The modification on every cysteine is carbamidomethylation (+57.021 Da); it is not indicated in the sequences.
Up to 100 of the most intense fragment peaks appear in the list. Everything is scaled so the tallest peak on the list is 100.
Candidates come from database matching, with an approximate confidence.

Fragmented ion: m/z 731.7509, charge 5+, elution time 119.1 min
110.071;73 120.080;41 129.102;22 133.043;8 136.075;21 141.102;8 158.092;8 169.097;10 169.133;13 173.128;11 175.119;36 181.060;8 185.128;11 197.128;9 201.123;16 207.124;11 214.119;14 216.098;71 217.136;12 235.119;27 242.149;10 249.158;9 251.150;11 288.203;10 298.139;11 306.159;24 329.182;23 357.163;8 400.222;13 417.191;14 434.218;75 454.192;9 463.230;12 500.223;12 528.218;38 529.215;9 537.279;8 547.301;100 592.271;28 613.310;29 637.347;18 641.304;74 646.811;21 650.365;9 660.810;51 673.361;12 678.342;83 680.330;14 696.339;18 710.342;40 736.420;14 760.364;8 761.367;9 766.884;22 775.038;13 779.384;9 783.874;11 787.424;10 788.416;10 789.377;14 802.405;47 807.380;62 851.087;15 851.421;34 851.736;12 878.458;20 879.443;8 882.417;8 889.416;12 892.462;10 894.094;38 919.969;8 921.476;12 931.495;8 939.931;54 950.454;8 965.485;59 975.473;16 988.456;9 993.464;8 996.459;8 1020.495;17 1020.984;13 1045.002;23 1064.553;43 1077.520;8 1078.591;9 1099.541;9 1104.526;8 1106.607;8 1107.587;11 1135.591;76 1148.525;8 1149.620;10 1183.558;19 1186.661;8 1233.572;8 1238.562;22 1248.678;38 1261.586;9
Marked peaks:
y4+ 547.301
y5+ 678.342
y3+ 434.218
b6+ 641.304
immonium H 110.071
y6+ 807.380
b17++ 939.931
b12++ 660.810
b15++ 802.405
immonium F 120.080
b13++ 710.342
b24+++ 894.094
b5+ 528.218
y1+ 175.119
b23+++ iso1 851.421
a6+ 613.310
b11++ 592.271
int(PH) 235.119
y2+ 306.159
b19++ 1045.002
b14++ 766.884
b11+ 1183.558
y8+ 975.473
b23+++ 851.087
y6-H2O+ 789.377
y3-NH3+ 417.191
b21+++ 775.038
a5+ 500.223
int(PHVE) 463.230
int(PLPHVE) 673.361
int(HI) 251.150
int(PH-CO) 207.124
int(EPA) 298.139
int(LA) 185.128
y13++ 783.874
int(LQ) 242.149
int(PA) 169.097
b18++ 988.456
y10+ 1233.572
b16++ 882.417
int(PA-CO) 141.102
y9+ 1104.526
immonium C(cam) 133.043
y1-NH3+ 158.092
What it could be:
* FGGEHIPNSPFHVLACDPLPHVEEPAEMLQMR, near certain
Mods: only the fixed ones; Molecular formula: C162H244N44O47S3; Error: -1.0 ppm; Cleavages seen: 21 of 31; Neutral mass: 3653.718 Da

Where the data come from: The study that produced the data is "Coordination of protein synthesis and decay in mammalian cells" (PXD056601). The sample was sourced from Mus musculus. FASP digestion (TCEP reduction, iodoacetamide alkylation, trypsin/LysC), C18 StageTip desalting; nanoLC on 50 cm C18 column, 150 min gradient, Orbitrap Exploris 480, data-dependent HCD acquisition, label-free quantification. Proteolysis: trypsin. Spectra were acquired by HCD fragmentation; the instrument was Orbitrap Exploris 480.